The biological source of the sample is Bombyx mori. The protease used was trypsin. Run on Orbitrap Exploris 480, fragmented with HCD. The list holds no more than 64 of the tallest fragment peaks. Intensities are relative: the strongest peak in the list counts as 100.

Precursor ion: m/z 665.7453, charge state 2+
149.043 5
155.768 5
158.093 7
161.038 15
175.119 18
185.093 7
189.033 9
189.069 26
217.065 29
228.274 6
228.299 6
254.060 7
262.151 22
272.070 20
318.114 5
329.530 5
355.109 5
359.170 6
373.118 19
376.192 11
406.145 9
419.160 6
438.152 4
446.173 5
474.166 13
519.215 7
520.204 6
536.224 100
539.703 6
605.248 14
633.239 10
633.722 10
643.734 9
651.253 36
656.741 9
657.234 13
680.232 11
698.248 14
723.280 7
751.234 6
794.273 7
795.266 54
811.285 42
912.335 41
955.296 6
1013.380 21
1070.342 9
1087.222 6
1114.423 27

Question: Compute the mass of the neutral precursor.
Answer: The neutral mass is 1329.476 Da, from (m/z − 1.00728) × 2.

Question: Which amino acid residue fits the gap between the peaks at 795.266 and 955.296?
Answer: The gap comes to 160.030. The residue that fits is cysteine (C) with carbamidomethylation, residue mass 160.031.

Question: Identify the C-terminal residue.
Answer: Arginine (R).

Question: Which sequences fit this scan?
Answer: M(ox)STTTC(cam)N(-nh3)C(cam)NSR (good, 85%)

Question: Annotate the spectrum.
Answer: 158.093: y1-NH3, 175.119: y1, 217.065: b2-H2O, 262.151: y2, 318.114: b3-H2O, 359.170: y3-NH3, 376.192: y3, 419.160: b4-H2O, 520.204: b5-H2O, 536.224: y4, 539.703: y9-H2O++, 633.239: y5, 656.741: precursor-H2O++, 657.234: precursor-NH3++, 680.232: b6-H2O, 698.248: b6, 795.266: b7, 955.296: b8

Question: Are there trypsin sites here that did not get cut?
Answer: None.

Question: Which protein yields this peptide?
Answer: Low molecular mass lipoprotein PBMHPC-23 (P09338), residues 178 to 188; number of other genes with the same peptide: 2.

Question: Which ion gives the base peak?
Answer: The signal at m/z 536.224 corresponds to y4, namely the last 4 residues (CNSR), charge 1+.